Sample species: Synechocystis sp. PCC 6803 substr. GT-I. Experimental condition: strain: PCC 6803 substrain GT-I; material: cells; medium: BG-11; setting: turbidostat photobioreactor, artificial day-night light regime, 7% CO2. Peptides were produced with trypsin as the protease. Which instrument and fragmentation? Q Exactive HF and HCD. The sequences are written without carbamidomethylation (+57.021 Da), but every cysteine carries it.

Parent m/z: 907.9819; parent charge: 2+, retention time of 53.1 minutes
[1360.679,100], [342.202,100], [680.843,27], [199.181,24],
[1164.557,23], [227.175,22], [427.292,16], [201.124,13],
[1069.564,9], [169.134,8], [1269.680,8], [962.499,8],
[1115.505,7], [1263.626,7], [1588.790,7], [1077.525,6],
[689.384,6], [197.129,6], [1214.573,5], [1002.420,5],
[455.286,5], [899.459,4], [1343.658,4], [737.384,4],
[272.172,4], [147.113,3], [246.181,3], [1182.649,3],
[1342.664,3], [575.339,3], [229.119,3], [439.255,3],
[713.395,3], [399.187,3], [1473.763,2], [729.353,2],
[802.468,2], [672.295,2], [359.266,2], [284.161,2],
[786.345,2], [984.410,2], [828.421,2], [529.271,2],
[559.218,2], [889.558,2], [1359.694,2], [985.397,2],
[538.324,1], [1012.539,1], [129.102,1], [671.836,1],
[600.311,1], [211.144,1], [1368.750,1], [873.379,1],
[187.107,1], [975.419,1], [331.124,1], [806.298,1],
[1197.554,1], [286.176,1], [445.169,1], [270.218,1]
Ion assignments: {"y1": 147.113, "y2": 246.181, "y3": 359.266, "y5": 575.339, "y6": 689.384, "y7": 802.468, "y8": 962.499, "y9": 1077.525, "y10": 1164.557, "y11": 1263.626, "y12": 1360.679, "y12++": 680.843, "y13": 1473.763, "y13++": 737.384, "y14": 1588.790, "b2": 227.175, "b3": 342.202, "b4": 455.286, "y1-H2O": 129.102, "y12-H2O": 1342.664, "y12-NH3": 1343.658, "y12-H2O++": 671.836, "a2": 199.181, "a4": 427.292, "internal PV-CO": 169.134, "internal VS": 187.107, "internal PV": 197.129, "internal ID-CO": 201.124, "internal IP": 211.144, "internal ID": 229.119, "internal PVS": 284.161, "internal NSE": 331.124, "internal PVSN[+0.9840]": 399.187, "internal IDIP": 439.255, "internal PVSN[+0.9840]C": 559.218}
Top hit: LIDIPVSN[+0.9840]CINSEIVK [99%]
Modified residues: deamidation on N8 | Formula: C79H135N19O27S | Calculated monoisotopic mass: 1813.9496 Da | Bond coverage: 13 of 15 | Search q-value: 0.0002 | Taxon: Synechocystis sp. | Precursor neutral mass: 1813.949 Da | Residues the ladder does not order: S12-E13